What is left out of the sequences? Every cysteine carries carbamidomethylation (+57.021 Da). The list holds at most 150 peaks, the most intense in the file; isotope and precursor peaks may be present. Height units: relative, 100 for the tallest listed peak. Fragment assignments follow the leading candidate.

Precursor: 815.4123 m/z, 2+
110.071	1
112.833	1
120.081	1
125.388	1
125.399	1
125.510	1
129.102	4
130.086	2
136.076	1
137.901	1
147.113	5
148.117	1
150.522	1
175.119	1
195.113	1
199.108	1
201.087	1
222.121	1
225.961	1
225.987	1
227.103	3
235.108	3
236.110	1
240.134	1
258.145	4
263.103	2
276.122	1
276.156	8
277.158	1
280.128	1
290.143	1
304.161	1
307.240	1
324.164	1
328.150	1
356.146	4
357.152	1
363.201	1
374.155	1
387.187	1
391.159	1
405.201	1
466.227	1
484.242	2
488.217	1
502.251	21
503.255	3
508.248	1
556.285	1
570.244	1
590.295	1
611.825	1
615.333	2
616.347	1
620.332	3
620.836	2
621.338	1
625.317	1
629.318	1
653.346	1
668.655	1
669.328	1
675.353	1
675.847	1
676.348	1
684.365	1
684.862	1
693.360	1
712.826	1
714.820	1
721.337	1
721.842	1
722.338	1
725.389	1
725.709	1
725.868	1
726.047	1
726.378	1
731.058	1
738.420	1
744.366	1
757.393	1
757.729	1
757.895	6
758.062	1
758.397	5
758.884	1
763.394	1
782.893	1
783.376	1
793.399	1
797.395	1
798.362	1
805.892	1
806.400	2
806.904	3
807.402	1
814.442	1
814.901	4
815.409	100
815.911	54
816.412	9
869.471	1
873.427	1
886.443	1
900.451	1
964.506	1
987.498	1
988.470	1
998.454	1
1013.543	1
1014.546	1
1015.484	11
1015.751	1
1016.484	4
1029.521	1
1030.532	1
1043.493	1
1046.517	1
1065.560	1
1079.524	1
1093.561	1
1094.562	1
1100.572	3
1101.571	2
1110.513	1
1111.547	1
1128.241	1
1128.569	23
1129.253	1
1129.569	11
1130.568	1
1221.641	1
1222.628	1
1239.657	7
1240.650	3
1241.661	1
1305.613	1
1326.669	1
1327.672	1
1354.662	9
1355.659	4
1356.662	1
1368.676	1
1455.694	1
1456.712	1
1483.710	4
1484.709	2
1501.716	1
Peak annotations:
147.113,y1
276.156,y2
405.201,y3
502.251,y4
615.333,y5
873.427,y7
1029.521,y8
1239.657,y10
620.332,y10^2
684.365,y11^2
757.895,y12^2
263.103,b2
391.159,b3
488.217,b4
757.393,b6
886.443,b7
1015.484,b8
508.248,b8^2
1128.569,b9
1354.662,b11
1483.710,b12
129.102,y1-H2O
130.086,y1-NH3
258.145,y2-H2O
387.187,y3-H2O
484.242,y4-H2O
1221.641,y10-H2O
1222.628,y10-NH3
611.825,y10-NH3^2
675.353,y11-H2O^2
998.454,b8-NH3
1111.547,b9-NH3
669.328,b11-NH3^2
235.108,a2
1100.572,a9
1326.669,a11
806.400,parent-H2O^2
806.904,parent-NH3^2
815.409,parent^2
199.108,int. PE-CO
227.103,int. PE
356.146,int. PEE
738.420,int. PIREEI
120.081,imm F
148.117,y1 13C
236.110,a2 13C
277.158,y2 13C
357.152,int. PEE 13C
503.255,y4 13C
620.836,y10^2 13C
621.338,y10^2 13C2
684.862,y11^2 13C
758.397,y12^2 13C
807.402,parent-NH3^2 13C
815.911,parent^2 13C
816.412,parent^2 13C2
1016.484,b8 13C
1030.532,y8 13C
1101.571,a9 13C
1129.569,b9 13C
1130.568,b9 13C2
1240.650,y10 13C
1241.661,y10 13C2
1327.672,a11 13C
1355.659,b11 13C
1356.662,b11 13C2
1484.709,b12 13C
Potential peptides: {"DFQPIREEIPEEK": "99%"}
PTMs: none
Elemental formula: C72H112N18O25
Calculated mass: 1628.8046 Da
Mass error: +3.3 ppm
Explained intensity: 89%
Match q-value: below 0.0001
Measured neutral mass: 1628.810 Da
Order not shown by the fragments: none

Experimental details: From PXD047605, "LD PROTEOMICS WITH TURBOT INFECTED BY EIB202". Source species: Scophthalmus maximus. Turbot were injected intraperitoneally with PBS, live Edwardsiella piscicida EIB202, or inactivated EIB202 to test how immune stimulation changes the liver lipid droplet proteome. Liver lipid droplets were isolated 48 hours after injection and analysed by label-free quantitative proteomics. Protease used: trypsin. Setup: Q Exactive HF, HCD.